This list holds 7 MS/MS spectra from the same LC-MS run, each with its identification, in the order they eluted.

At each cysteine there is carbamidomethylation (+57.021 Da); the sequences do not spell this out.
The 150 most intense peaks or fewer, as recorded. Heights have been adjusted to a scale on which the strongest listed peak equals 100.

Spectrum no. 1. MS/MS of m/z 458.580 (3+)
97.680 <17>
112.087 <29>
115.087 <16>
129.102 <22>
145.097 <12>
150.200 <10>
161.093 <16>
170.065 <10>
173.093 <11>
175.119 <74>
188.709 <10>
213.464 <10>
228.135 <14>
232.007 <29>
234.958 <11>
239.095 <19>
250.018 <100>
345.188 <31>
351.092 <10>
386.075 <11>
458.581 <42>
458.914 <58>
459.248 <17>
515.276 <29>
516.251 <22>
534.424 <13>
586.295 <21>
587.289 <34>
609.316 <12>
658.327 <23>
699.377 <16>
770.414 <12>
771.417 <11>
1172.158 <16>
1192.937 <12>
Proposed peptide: TSRPGSLAASRDR [90%]
Intensity explained: 55%
Protein's organism: Leishmania tarentolae
Order not shown by the fragments: T1-R3, P4-S6, A9-D12
Marked peaks: 112.087 is Imm-R-NH3, 161.093 is a(2)+, 175.119 is y(1)+, 345.188 is b(3)+, 458.581 is prec+++, 458.914 is prec+++ isotope, 459.248 is prec+++ 2nd isotope, 515.276 is y(10)++, 516.251 is y(4)-NH3+, 586.295 is b(6)+, 587.289 is y(5)-NH3+, 658.327 is y(6)-NH3+, 699.377 is b(7)+, 770.414 is b(8)+, 771.417 is b(8)+ isotope

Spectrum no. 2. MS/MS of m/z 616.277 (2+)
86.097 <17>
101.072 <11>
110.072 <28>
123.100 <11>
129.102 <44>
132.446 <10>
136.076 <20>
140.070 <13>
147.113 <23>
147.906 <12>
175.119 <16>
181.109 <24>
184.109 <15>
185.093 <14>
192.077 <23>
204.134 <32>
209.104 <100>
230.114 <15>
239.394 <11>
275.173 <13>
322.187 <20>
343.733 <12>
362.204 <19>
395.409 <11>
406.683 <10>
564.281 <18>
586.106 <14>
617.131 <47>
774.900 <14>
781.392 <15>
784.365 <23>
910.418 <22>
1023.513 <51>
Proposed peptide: QTAM(+15.99)GYMASAGK [99%]
Intensity explained: 30%
Protein's organism: Leishmania tarentolae
Order not shown by the fragments: Q1-T2, A3-M4, G5-Y6, M7-A8
Marked peaks: 101.072 is a(1)+, 129.102 is y(1)-H2O+, 136.076 is Imm-Y, 147.113 is y(1)+, 204.134 is y(2)+, 230.114 is b(2)+, 275.173 is y(3)+, 362.204 is y(4)+, 564.281 is y(6)+, 784.365 is y(8)+

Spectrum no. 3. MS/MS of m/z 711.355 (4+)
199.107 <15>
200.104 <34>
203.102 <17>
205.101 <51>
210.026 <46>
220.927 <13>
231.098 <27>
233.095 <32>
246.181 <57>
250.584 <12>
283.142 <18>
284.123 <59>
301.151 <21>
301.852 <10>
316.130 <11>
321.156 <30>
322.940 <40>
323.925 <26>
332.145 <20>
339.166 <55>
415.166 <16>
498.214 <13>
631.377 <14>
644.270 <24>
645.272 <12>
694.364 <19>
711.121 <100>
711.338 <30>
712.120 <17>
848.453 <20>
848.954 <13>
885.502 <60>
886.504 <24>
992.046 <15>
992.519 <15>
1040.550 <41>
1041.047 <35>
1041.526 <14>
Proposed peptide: QATMTETPTWHRPLQCSSVKQEVK [90%]
Intensity explained: 36%
Protein's organism: Leishmania tarentolae
Order not shown by the fragments: Q1-A2, M4-T7, P8-W10, H11-V19, K20-E22, V23-K24
Marked peaks: 200.104 is b(2)+, 246.181 is y(2)+, 283.142 is b(3)-H2O+, 284.123 is b(3)-NH3+, 301.151 is b(3)+, 332.145 is internal TET, 415.166 is b(4)-NH3+, 631.377 is y(5)+, 644.270 is b(6)-H2O+, 645.272 is b(6)-H2O+ isotope, 848.453 is y(14)++, 848.954 is y(14)++ isotope, 1040.550 is y(17)++, 1041.047 is y(17)++ isotope

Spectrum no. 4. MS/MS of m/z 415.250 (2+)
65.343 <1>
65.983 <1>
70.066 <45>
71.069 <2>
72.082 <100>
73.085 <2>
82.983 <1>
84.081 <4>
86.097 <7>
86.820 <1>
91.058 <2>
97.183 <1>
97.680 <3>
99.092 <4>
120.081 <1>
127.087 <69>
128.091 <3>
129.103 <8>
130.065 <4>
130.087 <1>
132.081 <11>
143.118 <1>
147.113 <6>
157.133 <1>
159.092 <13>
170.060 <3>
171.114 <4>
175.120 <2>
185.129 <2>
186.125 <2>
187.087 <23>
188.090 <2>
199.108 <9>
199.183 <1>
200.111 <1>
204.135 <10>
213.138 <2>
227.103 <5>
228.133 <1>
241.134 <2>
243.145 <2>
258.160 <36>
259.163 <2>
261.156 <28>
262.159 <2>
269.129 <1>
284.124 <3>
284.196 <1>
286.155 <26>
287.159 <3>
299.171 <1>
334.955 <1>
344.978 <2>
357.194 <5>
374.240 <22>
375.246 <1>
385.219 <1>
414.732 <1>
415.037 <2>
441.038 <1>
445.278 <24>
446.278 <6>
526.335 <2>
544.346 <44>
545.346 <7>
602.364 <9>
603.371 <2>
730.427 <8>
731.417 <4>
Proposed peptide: VWVALGGK [99%]
Intensity explained: 63%
Order not shown by the fragments: none
Marked peaks: 72.082 is Imm-V, 73.085 is Imm-V isotope, 84.081 is Imm-K-NH3, 86.097 is Imm-L/I, 129.103 is y(1)-H2O+, 130.087 is y(1)-NH3+, 143.118 is internal VA-CO, 147.113 is y(1)+, 157.133 is internal AL-CO, 159.092 is Imm-W, 171.114 is internal VA, 185.129 is internal AL, 186.125 is y(2)-H2O+, 204.135 is y(2)+, 228.133 is internal LGG, 243.145 is y(3)-H2O+, 258.160 is a(2)+, 259.163 is a(2)+ isotope, 261.156 is y(3)+, 262.159 is y(3)+ isotope, 284.196 is internal VAL, 286.155 is b(2)+, 287.159 is b(2)+ isotope, 299.171 is internal ALGG, 357.194 is internal WVA, 374.240 is y(4)+, 375.246 is y(4)+ isotope, 385.219 is b(3)+, 445.278 is y(5)+, 446.278 is y(5)+ isotope, 544.346 is y(6)+, 545.346 is y(6)+ isotope, 730.427 is y(7)+

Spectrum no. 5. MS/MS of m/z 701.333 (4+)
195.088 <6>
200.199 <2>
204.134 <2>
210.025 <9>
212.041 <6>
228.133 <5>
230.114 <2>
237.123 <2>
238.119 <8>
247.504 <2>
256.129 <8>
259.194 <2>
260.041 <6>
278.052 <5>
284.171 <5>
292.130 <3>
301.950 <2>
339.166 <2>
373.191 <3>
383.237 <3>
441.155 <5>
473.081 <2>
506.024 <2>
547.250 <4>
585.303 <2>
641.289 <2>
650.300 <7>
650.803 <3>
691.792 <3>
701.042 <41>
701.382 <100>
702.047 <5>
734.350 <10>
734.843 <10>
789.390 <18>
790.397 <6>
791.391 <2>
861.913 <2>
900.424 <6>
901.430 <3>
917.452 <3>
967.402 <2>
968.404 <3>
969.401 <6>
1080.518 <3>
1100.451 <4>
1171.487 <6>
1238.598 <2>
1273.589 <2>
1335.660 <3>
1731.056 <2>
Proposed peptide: HGMDYQGRVPASPAPGTYQGFSDVHK [90%]
Intensity explained: 32%
Protein's organism: Leishmania tarentolae
Order not shown by the fragments: H1-G2, M3-D4, Y5-S12, P13-A14, G16-T17, G20-F21, S22-D23, H25-K26
Marked peaks: 195.088 is b(2)+, 238.119 is internal PAS-H2O, 256.129 is internal PAS, 284.171 is y(2)+, 292.130 is internal GFS, 383.237 is y(3)+, 441.155 is b(4)+, 547.250 is internal PGTYQ, 585.303 is y(5)+, 641.289 is b(12)-H2O++, 650.300 is b(12)++, 650.803 is b(12)++ isotope, 734.350 is b(14)++, 789.390 is y(7)+, 790.397 is y(7)+ isotope, 861.913 is b(17)++, 900.424 is y(8)-NH3+, 901.430 is y(8)-NH3+ isotope, 917.452 is y(8)+, 1080.518 is y(9)+, 1238.598 is y(11)+, 1335.660 is y(12)+

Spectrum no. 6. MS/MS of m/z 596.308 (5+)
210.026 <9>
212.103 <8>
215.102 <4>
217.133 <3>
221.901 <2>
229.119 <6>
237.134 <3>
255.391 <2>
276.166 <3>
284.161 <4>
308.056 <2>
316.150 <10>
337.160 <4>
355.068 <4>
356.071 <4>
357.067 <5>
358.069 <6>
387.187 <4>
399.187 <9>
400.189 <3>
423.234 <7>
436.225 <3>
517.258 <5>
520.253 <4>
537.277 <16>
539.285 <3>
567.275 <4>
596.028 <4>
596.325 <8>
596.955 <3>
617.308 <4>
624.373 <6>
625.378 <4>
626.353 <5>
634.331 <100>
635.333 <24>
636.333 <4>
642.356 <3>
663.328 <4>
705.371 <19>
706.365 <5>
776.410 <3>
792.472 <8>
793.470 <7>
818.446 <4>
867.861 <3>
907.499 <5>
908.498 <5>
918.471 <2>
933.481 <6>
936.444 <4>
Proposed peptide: DRILGSHGAGLVNHQSMATVDIAPNFTR [90%]
Intensity explained: 61%
Protein's organism: Leishmania tarentolae
Order not shown by the fragments: D1-S6, H7-L11, V12-V20, T27-R28
Marked peaks: 212.103 is internal PN, 215.102 is internal VD, 229.119 is internal DI, 276.166 is y(2)+, 316.150 is internal TVD, 387.187 is internal ATVD, 423.234 is y(3)+, 520.253 is y(4)-NH3+, 537.277 is y(4)+, 539.285 is b(11)++, 617.308 is y(5)-NH3+, 634.331 is y(5)+, 635.333 is y(5)+ isotope, 636.333 is y(5)+ 2nd isotope, 642.356 is b(6)+, 705.371 is y(6)+, 818.446 is y(7)+, 933.481 is y(8)+

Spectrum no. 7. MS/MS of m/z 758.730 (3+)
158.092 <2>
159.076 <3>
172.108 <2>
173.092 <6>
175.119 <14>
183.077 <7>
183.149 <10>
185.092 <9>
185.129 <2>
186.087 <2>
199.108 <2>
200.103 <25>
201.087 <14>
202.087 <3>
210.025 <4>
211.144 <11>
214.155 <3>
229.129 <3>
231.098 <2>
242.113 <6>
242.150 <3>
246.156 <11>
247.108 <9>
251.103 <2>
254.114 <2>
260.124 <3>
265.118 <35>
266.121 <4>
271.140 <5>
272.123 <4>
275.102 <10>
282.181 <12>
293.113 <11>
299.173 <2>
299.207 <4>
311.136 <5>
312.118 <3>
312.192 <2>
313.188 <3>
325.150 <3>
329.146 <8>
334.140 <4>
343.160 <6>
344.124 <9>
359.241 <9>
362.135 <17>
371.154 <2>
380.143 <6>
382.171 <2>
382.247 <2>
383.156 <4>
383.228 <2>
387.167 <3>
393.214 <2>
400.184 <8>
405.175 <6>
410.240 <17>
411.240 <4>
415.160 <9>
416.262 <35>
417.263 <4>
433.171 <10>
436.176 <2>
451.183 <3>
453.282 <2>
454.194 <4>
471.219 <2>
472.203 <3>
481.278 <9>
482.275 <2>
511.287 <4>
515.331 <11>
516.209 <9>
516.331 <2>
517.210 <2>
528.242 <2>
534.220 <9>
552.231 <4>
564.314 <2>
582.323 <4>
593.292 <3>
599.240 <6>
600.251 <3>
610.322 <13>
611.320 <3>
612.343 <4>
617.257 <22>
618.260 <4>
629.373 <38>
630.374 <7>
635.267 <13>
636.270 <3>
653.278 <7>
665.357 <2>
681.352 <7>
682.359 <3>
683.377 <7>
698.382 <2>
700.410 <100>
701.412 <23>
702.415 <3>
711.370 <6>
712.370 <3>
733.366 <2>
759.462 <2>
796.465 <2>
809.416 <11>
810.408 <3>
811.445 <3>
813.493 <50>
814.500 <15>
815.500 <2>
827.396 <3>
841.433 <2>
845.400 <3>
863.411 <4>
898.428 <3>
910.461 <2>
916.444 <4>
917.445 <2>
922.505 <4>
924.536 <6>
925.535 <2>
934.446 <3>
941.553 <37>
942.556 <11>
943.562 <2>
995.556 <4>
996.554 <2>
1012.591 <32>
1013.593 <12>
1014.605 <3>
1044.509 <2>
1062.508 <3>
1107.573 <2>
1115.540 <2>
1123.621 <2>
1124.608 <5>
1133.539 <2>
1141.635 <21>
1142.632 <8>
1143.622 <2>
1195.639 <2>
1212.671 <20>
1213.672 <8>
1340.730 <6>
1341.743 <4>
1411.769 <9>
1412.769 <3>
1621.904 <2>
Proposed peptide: EYSATTPLAQAEAQIANVGLAR [99%]
Intensity explained: 79%
Protein's organism: Leishmania tarentolae
Order not shown by the fragments: E1-Y2, P7-L8
Marked peaks: 158.092 is y(1)-NH3+, 159.076 is internal SA, 172.108 is internal AQ-CO, 173.092 is internal AT, 175.119 is y(1)+, 183.077 is internal AE-H2O, 183.149 is internal PL-CO, 185.129 is internal LA, 186.087 is internal AN, 199.108 is internal TP, 200.103 is internal AQ, 201.087 is internal AE, 211.144 is internal PL, 214.155 is internal QI-CO, 229.129 is y(2)-NH3+, 242.113 is internal SAT-H2O, 242.150 is internal QI, 246.156 is y(2)+, 251.103 is internal YS, 254.114 is internal AEA-H2O, 260.124 is internal SAT, 265.118 is a(2)+, 266.121 is a(2)+ isotope, 271.140 is internal AQA, 272.123 is internal AEA, 275.102 is b(2)-H2O+, 282.181 is internal PLA, 293.113 is b(2)+, 299.173 is internal IAN, 311.136 is internal QAE-H2O, 312.192 is internal TPL, 313.188 is internal LAQ, 329.146 is internal QAE, 359.241 is y(3)+, 362.135 is b(3)-H2O+, 380.143 is b(3)+, 383.228 is internal TPLA, 400.184 is internal AQAE, 410.240 is internal PLAQ, 411.240 is internal PLAQ isotope, 416.262 is y(4)+, 417.263 is y(4)+ isotope, 433.171 is b(4)-H2O+, 451.183 is b(4)+, 481.278 is internal PLAQA, 515.331 is y(5)+, 516.331 is y(5)+ isotope, 534.220 is b(5)-H2O+, 552.231 is b(5)+, 610.322 is internal PLAQAE, 611.320 is internal PLAQAE isotope, 612.343 is y(6)-NH3+, 629.373 is y(6)+, 630.374 is y(6)+ isotope, 635.267 is b(6)-H2O+, 636.270 is b(6)-H2O+ isotope, 653.278 is b(6)+, 700.410 is y(7)+, 701.412 is y(7)+ isotope, 702.415 is y(7)+ 2nd isotope, 796.465 is y(8)-NH3+, 813.493 is y(8)+, 814.500 is y(8)+ isotope, 815.500 is y(8)+ 2nd isotope, 845.400 is b(8)-H2O+, 863.411 is b(8)+, 916.444 is b(9)-H2O+, 917.445 is b(9)-H2O+ isotope, 934.446 is b(9)+, 941.553 is y(9)+, 942.556 is y(9)+ isotope, 943.562 is y(9)+ 2nd isotope, 995.556 is y(10)-NH3+, 996.554 is y(10)-NH3+ isotope, 1012.591 is y(10)+, 1013.593 is y(10)+ isotope, 1014.605 is y(10)+ 2nd isotope, 1044.509 is b(10)-H2O+, 1062.508 is b(10)+, 1115.540 is b(11)-H2O+, 1123.621 is y(11)-H2O+, 1124.608 is y(11)-NH3+, 1133.539 is b(11)+, 1141.635 is y(11)+, 1142.632 is y(11)+ isotope, 1195.639 is y(12)-NH3+, 1212.671 is y(12)+, 1213.672 is y(12)+ isotope, 1340.730 is y(13)+, 1341.743 is y(13)+ isotope, 1411.769 is y(14)+, 1412.769 is y(14)+ isotope, 1621.904 is y(16)+

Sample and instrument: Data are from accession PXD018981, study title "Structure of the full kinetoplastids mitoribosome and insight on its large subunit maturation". The study covers Leishmania tarentolae and Trypanosoma cruzi cruzi. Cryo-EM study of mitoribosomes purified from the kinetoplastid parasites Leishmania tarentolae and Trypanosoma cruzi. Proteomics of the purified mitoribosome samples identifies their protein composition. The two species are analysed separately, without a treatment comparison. Peptides were produced with trypsin as the protease. Data were collected on Q Exactive.